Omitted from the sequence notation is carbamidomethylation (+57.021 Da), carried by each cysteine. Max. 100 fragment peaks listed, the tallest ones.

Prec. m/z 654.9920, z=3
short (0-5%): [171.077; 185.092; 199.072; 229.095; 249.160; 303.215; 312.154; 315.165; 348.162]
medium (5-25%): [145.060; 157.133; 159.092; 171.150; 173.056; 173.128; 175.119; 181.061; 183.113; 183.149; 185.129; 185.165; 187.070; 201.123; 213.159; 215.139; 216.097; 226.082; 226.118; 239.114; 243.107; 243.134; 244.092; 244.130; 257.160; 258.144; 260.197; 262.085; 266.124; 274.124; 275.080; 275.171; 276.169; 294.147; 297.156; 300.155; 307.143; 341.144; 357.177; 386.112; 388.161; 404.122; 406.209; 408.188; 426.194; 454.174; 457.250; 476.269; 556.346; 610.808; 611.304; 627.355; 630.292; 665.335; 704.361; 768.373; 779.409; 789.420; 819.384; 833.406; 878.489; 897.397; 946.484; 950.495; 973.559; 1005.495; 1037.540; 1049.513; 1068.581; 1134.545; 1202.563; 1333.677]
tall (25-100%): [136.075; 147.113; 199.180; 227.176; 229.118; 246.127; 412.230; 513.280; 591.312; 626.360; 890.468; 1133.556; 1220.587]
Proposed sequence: LLENCLSGADTYLTHQK (confidence 0.99)
Theoretical neutral mass: 1961.9517 Da
Error: +1.3 ppm
Explained intensity: 61%
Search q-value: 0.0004
Taxon: Dreissena polymorpha
Observed mass: 1961.954 Da
Matched peaks: 199.180 [a2], 136.075 [immonium Y], 1220.587 [y11], 147.113 [y1], 513.280 [y4], 227.176 [b2], 1133.556 [y10], 626.360 [y5], 246.127 [internal CL-CO], 412.230 [y3], 890.468 [y7], 1005.495 [y8], 201.123 [internal LS], 215.139 [internal LT], 386.112 [internal ENC-H2O], 404.122 [internal ENC], 244.092 [internal EN], 789.420 [y6], 1333.677 [y12], 275.171 [y2], 226.082 [internal EN-H2O], 275.080 [internal NC], 243.134 [internal LE], 266.124 [internal HQ], 216.097 [internal SGA], 258.144 [y2-NH3], 183.113 [internal LS-H2O], 611.304 [y11 2+ 13C], 257.160 [y2-H2O], 145.060 [internal SG], 274.124 [internal CL], 173.128 [internal LS-CO], 239.114 [internal TH], 388.161 [internal NCL], 630.292 [b5], 610.808 [y11 2+], 1202.563 [y11-H2O], 187.070 [internal AD], 357.177 [internal LEN]

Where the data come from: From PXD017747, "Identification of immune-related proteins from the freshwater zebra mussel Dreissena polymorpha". Derived from Dreissena polymorpha. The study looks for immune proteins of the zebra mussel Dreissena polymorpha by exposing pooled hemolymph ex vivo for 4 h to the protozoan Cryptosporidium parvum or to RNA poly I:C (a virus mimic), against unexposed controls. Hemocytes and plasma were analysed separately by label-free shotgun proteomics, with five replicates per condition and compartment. The proteins were cleaved with trypsin. Mass spectrometer used: Q Exactive HF.